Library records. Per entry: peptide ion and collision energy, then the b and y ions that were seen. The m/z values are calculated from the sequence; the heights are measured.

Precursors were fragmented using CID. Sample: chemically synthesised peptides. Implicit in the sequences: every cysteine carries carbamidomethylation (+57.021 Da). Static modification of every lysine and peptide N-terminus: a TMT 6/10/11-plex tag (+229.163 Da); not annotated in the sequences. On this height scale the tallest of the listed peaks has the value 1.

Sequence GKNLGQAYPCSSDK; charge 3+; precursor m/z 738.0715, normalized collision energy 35
645.8821:1.00 <b8(2+)>
922.4501:0.80 <y6>
564.3505:0.55 <b7(2+)>
918.9694:0.25 <b13(2+)>
461.7287:0.23 <y6(2+)>
528.8319:0.23 <b6(2+)>
376.2757:0.18 <y1>
1290.7571:0.15 <b8>
665.3668:0.12 <y4>
543.2604:0.08 <y7(2+)>
1085.5134:0.08 <y7>
578.3347:0.07 <y3>
825.3974:0.06 <y5>
774.4239:0.05 <b10(2+)>
1127.6937:0.05 <b7>
1156.5505:0.05 <y8>
464.8026:0.04 <b5(2+)>
694.4086:0.04 <b9(2+)>
928.5980:0.04 <b5>
436.2919:0.03 <b4(2+)>
491.3027:0.03 <y2>
861.4559:0.03 <b12(2+)>
871.5765:0.03 <b4>
1056.6566:0.03 <b6>
379.7499:0.02 <b3(2+)>
413.2023:0.02 <y5(2+)>
727.8610:0.02 <y11(2+)>
817.9399:0.02 <b11(2+)>
644.4496:0.01 <b2>
1341.6306:0.01 <y10>

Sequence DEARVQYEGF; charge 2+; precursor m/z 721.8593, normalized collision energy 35
610.8091:1.00 <b8(2+)>
639.3198:0.36 <b9(2+)>
969.4789:0.32 <y8>
345.1971:0.22 <b1>
474.2397:0.21 <b2>
1098.5215:0.21 <y9>
464.7561:0.14 <b6(2+)>
546.2878:0.14 <b7(2+)>
701.3780:0.08 <b4>
545.2769:0.05 <b3>
928.5049:0.05 <b6>
800.4464:0.04 <b5>
515.2136:0.02 <y4>
643.2722:0.02 <y5>
898.4418:0.02 <y7>
1091.5682:0.02 <b7>
1220.6108:0.02 <b8>
400.7268:0.01 <b5(2+)>

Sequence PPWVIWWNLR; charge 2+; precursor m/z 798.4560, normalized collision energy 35
1269.6891:1.00 <y9>
822.5075:0.79 <b5>
709.4235:0.76 <b4>
1008.5869:0.54 <b6>
887.4886:0.46 <y6>
774.4045:0.42 <y5>
610.3550:0.26 <b3>
986.5571:0.24 <y7>
1308.7091:0.22 <b8>
1421.7931:0.19 <b9>
588.3253:0.18 <y4>
1194.6661:0.16 <b7>
1172.6364:0.13 <y8>
402.2459:0.05 <y3>
635.3482:0.04 <y9(2+)>
288.2030:0.03 <y2>
327.2230:0.02 <b1>
586.8218:0.02 <y8(2+)>
493.7822:0.01 <y7(2+)>

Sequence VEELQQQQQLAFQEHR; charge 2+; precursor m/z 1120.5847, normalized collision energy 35
787.3846:1.00 <y6>
587.3238:0.90 <b3>
828.4664:0.84 <b5>
956.5250:0.79 <b6>
716.3475:0.76 <y5>
700.4079:0.66 <b4>
1340.7008:0.59 <b9>
1524.8219:0.59 <b11>
1084.5836:0.57 <b7>
1453.7848:0.53 <b10>
1028.5272:0.52 <y8>
458.2812:0.47 <b2>
900.4686:0.43 <y7>
1284.6444:0.41 <y10>
1412.7029:0.41 <y11>
1156.5858:0.36 <y9>
1212.6422:0.33 <b8>
569.2791:0.31 <y4>
1540.7615:0.31 <y12>
1653.8456:0.28 <y13>
891.9478:0.24 <y14(2+)>
1033.5288:0.22 <b15(2+)>
1928.9916:0.22 <b14>
1782.8882:0.19 <y14>
1911.9308:0.19 <y15>
1671.8904:0.14 <b12>
329.2386:0.12 <b1>
441.2205:0.12 <y3>
827.4265:0.10 <y13(2+)>
1799.9490:0.10 <b13>
312.1779:0.03 <y2>
770.8844:0.03 <y12(2+)>

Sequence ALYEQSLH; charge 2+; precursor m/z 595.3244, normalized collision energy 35
1034.5720:1.00 <b7>
921.4879:0.43 <b6>
577.3547:0.40 <b3>
706.3973:0.25 <b4>
834.4559:0.20 <b5>
414.2914:0.08 <b2>
356.1928:0.07 <y3>
269.1608:0.06 <y2>
484.2514:0.06 <y4>
301.2073:0.05 <b1>
889.4414:0.04 <y7>
445.2243:0.03 <y7(2+)>
776.3574:0.03 <y6>
613.2940:0.02 <y5>

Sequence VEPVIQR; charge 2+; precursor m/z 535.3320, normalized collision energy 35
612.3828:1.00 <y5>
458.2812:0.93 <b2>
654.4024:0.63 <b4>
767.4865:0.53 <b5>
895.5450:0.40 <b6>
741.4254:0.39 <y6>
329.2386:0.23 <b1>
175.1190:0.20 <y1>
555.3340:0.06 <b3>
303.1775:0.05 <y2>
416.2616:0.04 <y3>
515.3300:0.02 <y4>

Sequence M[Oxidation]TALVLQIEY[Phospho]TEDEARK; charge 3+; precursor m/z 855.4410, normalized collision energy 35
366.7319:1.00 <y4(2+)>
1095.0236:0.56 <b16(2+)>
376.2757:0.50 <y1>
761.4429:0.44 <b5>
660.8054:0.40 <y8(2+)>
951.9742:0.39 <y13(2+)>
845.8979:0.35 <y11(2+)>
1008.5162:0.34 <y14(2+)>
902.4400:0.29 <y12(2+)>
302.2106:0.24 <y3(2+)>
781.8687:0.24 <y10(2+)>
1044.0348:0.24 <y15(2+)>
662.3745:0.23 <b4>
424.2454:0.22 <y5(2+)>
539.2905:0.22 <y7(2+)>
732.4565:0.20 <y4>
725.3267:0.19 <y9(2+)>
1002.5855:0.19 <b7>
874.5269:0.18 <b6>
1115.6696:0.16 <b8>
603.4139:0.13 <y3>
1077.5737:0.13 <y7>
1244.7122:0.13 <b9>
377.2056:0.12 <b1>
488.7667:0.11 <y6(2+)>
549.2904:0.11 <b3>
1832.8590:0.10 <b13>
976.5261:0.07 <y6>
1487.7418:0.05 <b10>
1562.7301:0.05 <y10>
532.3768:0.04 <y2>
1320.6034:0.04 <y8>
1717.8322:0.04 <b12>
1961.9016:0.04 <b14>
847.4835:0.03 <y5>
1449.6460:0.03 <y9>
266.6920:0.02 <y2(2+)>
478.2533:0.02 <b2>
1588.7896:0.01 <b11>
1690.7887:0.01 <y11>

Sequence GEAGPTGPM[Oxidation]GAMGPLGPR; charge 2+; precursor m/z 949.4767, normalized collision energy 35
416.2343:1.00 <b2>
544.2928:0.94 <b4>
799.4147:0.88 <b7>
487.2714:0.75 <b3>
1482.7192:0.59 <y16>
742.3933:0.50 <b6>
596.3515:0.47 <y6>
1411.6820:0.47 <y15>
727.3920:0.34 <y7>
1156.5602:0.34 <y12>
855.4506:0.31 <y9>
896.4675:0.31 <b8>
1354.6606:0.31 <y14>
1099.5387:0.28 <y11>
539.3300:0.25 <y5>
1302.6019:0.25 <b12>
798.4291:0.22 <y8>
1100.5244:0.19 <b10>
1359.6234:0.19 <b13>
1171.5615:0.16 <b11>
1569.7603:0.16 <b15>
287.1917:0.12 <b1>
329.1932:0.12 <y3>
641.3456:0.12 <b5>
706.3447:0.12 <y15(2+)>
806.3845:0.12 <y17(2+)>
1043.5029:0.09 <b9>
1626.7817:0.09 <b16>
501.7466:0.06 <y10(2+)>
1257.6078:0.06 <y13>
677.8339:0.03 <y14(2+)>
1723.8345:0.03 <b17>

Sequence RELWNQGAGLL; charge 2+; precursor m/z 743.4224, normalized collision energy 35
677.8751:1.00 <b10(2+)>
621.3331:0.98 <b9(2+)>
592.8223:0.33 <b8(2+)>
557.3038:0.19 <b7(2+)>
528.7930:0.10 <b6(2+)>
515.3139:0.08 <b2>
814.4773:0.08 <b4>
928.5202:0.08 <b5>
628.3979:0.07 <b3>
558.3246:0.06 <y6>
1056.5787:0.06 <b6>
1241.6588:0.06 <b9>
386.2713:0.05 <b1>
464.7637:0.04 <b5(2+)>
1184.6373:0.04 <b8>
1113.6002:0.03 <b7>
672.3675:0.02 <y7>
858.4468:0.02 <y8>
430.2660:0.01 <y5>
971.5309:0.01 <y9>

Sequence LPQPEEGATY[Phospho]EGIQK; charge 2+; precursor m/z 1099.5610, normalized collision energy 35
1051.5621:1.00 <b8>
1630.7563:0.41 <y12>
1855.8677:0.39 <y14>
928.4374:0.35 <y14(2+)>
815.8818:0.32 <y12(2+)>
1275.6184:0.31 <y9>
568.3656:0.30 <b3>
923.5035:0.29 <b6>
674.4398:0.22 <y4>
343.2543:0.20 <b1>
504.3343:0.13 <y2>
794.4610:0.13 <b5>
1758.8148:0.13 <y13>
376.2757:0.12 <y1>
1147.5598:0.12 <y7>
879.9111:0.11 <y13(2+)>
803.4824:0.10 <y5>
1524.6821:0.10 <b11>
1046.5121:0.09 <y6>
1822.8462:0.09 <b14>
1218.5969:0.06 <y8>
1694.7876:0.06 <b13>
980.5250:0.05 <b7>
1533.7035:0.05 <y11>
617.4184:0.04 <y3>
767.3554:0.03 <y11(2+)>
1152.6099:0.03 <b9>
1404.6609:0.03 <y10>
1395.6395:0.02 <b10>
1581.7035:0.02 <b12>
440.3070:0.01 <b2>

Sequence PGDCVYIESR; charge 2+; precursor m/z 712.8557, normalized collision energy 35
926.4400:1.00 <y7>
499.2714:0.96 <b3>
1163.5604:0.60 <b8>
262.1510:0.32 <y2>
921.4338:0.29 <b6>
667.3409:0.24 <y5>
758.3704:0.24 <b5>
1034.5178:0.23 <b7>
659.3020:0.22 <b4>
1250.5924:0.15 <b9>
504.2776:0.09 <y4>
766.4094:0.05 <y6>
1098.4884:0.05 <y9>
1041.4669:0.04 <y8>
384.2444:0.03 <b2>
391.1936:0.03 <y3>
521.2371:0.02 <y8(2+)>
463.7237:0.01 <y7(2+)>
549.7479:0.01 <y9(2+)>

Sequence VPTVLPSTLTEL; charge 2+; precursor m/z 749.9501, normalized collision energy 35
739.4915:1.00 <b5>
760.4087:0.60 <y7>
626.4075:0.58 <b4>
873.4928:0.55 <y8>
1170.6616:0.32 <y11>
1137.7081:0.25 <b9>
329.2386:0.20 <b1>
1238.7557:0.15 <b10>
923.5764:0.10 <b7>
1024.6240:0.10 <b8>
362.1922:0.08 <y3>
527.3391:0.05 <b3>
576.3239:0.05 <y5>
663.3560:0.05 <y6>
261.1445:0.02 <y2>
475.2762:0.02 <y4>
836.5443:0.02 <b6>
972.5612:0.02 <y9>